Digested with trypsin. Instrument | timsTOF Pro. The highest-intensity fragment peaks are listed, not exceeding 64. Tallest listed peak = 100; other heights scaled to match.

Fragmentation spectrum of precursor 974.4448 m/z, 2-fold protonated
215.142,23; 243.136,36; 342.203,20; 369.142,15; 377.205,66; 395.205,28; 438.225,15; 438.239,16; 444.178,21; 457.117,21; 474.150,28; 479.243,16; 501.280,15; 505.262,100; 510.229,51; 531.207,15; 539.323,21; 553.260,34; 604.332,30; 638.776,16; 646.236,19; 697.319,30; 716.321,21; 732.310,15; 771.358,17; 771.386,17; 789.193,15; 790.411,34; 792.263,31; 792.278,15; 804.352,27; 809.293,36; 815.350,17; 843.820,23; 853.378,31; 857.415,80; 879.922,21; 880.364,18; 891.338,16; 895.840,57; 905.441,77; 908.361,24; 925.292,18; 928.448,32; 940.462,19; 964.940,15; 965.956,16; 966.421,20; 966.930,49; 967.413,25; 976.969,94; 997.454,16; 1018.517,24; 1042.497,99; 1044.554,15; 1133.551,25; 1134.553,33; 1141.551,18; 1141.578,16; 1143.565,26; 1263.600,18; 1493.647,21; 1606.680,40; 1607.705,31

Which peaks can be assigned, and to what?
- 377.205: y(3) +TEK
- 505.262: y(4) +Q
- 604.332: y(5) +V
- 790.411: y(6) +W
- 905.441: y(7) +D
- 1018.517: y(8) +I
- 1133.551: y(9) +D
- 1606.680: y(13)
- 853.378: y(14)++ +V
- 243.136: b(2) +EL
- 342.203: b(3) +V
- 815.350: b(7)
- 438.239: b(4)-H2O
- 553.260: b(5)-H2O
- 215.142: a(2)
- 474.150: int. NDDE
- 1134.553: y(9) 13C

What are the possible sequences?
ELVNDDEDIDWVQTEK - near certain, 99%

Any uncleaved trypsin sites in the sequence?
Missed sites: 0.

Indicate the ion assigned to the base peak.
What appears at m/z 505.262 is y(4), namely the last 4 residues (QTEK), charge 1+.

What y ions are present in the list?
y3, y4, y5, y6, y7, y8, y9, y13 and y14.